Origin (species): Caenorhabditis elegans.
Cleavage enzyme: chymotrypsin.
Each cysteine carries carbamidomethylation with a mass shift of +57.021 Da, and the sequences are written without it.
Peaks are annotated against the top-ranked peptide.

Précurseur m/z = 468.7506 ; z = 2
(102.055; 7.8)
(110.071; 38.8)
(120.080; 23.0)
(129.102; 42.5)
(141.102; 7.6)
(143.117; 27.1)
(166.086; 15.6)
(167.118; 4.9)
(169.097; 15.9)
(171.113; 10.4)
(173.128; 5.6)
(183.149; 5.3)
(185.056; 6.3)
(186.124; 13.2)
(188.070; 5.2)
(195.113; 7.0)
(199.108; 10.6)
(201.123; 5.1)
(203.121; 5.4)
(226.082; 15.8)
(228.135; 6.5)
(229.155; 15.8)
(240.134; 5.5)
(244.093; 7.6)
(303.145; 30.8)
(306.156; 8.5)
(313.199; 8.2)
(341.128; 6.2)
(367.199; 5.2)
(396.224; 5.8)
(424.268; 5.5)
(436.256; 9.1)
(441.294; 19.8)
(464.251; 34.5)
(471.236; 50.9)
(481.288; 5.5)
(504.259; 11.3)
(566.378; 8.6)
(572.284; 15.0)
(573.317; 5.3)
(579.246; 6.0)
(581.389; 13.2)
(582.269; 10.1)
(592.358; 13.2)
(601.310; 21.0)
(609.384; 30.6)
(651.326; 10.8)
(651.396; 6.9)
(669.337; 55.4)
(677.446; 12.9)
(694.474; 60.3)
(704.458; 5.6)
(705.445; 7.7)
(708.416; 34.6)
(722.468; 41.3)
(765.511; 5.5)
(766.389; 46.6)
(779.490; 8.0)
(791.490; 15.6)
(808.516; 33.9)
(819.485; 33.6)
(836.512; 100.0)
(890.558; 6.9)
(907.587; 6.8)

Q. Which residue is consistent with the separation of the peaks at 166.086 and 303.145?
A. Delta = 137.059; match: histidine (H) (residue mass 137.059).

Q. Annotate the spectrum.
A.
- H immonium, 110.071
- F immonium, 120.080
- a2, 143.117
- y1, 166.086
- b2, 171.113
- y2, 303.145
- internal PAH, 306.156
- internal PTPA, 367.199
- internal PPTPA, 464.251
- y4, 471.236
- internal PTPAH, 504.259
- y5, 572.284
- internal PPTPAH, 601.310
- y6-18, 651.326
- y6, 669.337
- y7, 766.389

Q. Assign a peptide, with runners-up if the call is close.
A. GIPPTPAHF
Estimated confidence: very strong, 99%

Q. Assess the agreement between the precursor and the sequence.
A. m/z calculated: 468.7505. Resulting error: +0.2 ppm.

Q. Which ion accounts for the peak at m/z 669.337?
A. m/z: 669.337 | Ion: y6 | Description: the last 6 residues (PTPAHF), charge 1+

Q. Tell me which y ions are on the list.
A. y1, y2, y4, y5, y6 and y7.